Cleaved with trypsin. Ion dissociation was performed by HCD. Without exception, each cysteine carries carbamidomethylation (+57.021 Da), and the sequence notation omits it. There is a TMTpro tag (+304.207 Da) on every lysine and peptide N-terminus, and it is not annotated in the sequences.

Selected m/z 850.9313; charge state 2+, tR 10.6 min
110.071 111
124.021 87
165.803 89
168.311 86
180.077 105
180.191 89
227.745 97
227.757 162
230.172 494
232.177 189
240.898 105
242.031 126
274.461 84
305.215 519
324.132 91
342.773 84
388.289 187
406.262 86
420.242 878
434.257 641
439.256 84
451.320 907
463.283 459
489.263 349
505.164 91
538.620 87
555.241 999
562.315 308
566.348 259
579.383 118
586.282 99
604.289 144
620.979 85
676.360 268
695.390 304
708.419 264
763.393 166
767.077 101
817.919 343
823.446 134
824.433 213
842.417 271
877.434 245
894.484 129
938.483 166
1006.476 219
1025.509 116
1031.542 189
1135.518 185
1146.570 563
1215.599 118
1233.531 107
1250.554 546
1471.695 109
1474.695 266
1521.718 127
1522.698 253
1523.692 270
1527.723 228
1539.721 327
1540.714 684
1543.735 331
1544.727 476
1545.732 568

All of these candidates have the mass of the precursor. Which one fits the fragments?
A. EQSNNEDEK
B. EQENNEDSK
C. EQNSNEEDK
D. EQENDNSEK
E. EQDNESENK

C. For the b and y ions, the match counts are 10 for A, 4 for B, 14 for C, 4 for D and 4 for E.

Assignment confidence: 0.99
Fragment assignments: 305.215 -> cleaved tag; 406.262 -> a1; 434.257 -> b1; 451.320 -> y1; 562.315 -> b2; 566.348 -> y2; 676.360 -> b3; 695.390 -> y3; 763.393 -> b4; 824.433 -> y4; 842.417 -> precursor-NH3++; 877.434 -> b5; 938.483 -> y5; 1006.476 -> b6; 1025.509 -> y6; 1135.518 -> b7; 1233.531 -> b8-NH3; 1250.554 -> b8